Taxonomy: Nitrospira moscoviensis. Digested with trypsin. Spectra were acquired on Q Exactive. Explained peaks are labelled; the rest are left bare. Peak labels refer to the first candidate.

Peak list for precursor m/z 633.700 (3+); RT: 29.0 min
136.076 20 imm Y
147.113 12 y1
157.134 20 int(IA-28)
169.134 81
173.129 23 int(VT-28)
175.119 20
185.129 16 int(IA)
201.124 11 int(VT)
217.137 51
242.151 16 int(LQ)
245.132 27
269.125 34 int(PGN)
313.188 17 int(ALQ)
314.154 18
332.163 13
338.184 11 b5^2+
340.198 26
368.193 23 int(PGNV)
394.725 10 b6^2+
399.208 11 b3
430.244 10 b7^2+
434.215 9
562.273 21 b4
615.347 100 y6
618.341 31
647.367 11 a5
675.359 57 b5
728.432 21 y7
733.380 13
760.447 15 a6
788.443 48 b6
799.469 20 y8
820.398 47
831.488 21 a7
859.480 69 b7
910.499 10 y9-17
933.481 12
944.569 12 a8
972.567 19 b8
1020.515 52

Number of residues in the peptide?
A total of 17 residues.

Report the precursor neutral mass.
The calculation (m/z − 1.00728) × 3 returns 1898.078 Da.

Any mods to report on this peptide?
Modifications to report: none.

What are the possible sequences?
RNQYLIALQALPGNVTK
Probability: 99%